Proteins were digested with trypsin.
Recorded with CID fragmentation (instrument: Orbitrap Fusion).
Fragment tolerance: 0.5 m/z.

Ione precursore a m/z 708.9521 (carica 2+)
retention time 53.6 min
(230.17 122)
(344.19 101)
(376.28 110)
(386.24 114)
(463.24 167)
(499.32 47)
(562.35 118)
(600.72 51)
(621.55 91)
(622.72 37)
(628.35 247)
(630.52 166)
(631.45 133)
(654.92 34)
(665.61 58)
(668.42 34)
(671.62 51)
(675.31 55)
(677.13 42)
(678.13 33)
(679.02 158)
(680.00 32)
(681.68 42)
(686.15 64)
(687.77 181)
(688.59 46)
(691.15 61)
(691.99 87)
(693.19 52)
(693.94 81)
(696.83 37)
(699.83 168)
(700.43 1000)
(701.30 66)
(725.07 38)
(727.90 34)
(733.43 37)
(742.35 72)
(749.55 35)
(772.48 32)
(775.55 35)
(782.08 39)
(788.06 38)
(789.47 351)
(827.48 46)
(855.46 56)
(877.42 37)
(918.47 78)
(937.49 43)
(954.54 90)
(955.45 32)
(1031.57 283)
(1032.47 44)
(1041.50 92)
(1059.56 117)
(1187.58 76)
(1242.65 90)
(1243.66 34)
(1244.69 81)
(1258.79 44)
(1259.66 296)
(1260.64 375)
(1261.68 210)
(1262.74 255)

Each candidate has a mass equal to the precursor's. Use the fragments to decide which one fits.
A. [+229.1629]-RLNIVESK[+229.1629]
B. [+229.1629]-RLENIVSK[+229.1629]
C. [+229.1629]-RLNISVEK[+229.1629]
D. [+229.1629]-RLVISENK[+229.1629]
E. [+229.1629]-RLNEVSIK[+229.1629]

B: [+229.1629]-RLENIVSK[+229.1629]. For the b and y ions, the match counts are 9 for A, 14 for B, 7 for C, 6 for D and 8 for E.

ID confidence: confident, 99%
Fragment matches:
m/z 376.28: y1
m/z 463.24: y2
m/z 562.35: y3
m/z 789.47: y5
m/z 918.47: y6
m/z 1031.57: y7
m/z 386.24: b1
m/z 499.32: b2
m/z 628.35: b3
m/z 742.35: b4
m/z 855.46: b5
m/z 954.54: b6
m/z 1041.50: b7
m/z 772.48: y5-17
m/z 937.49: b6-17
m/z 827.48: a5
m/z 699.83: precursor-18^2
m/z 955.45: b6+i
m/z 1032.47: y7+i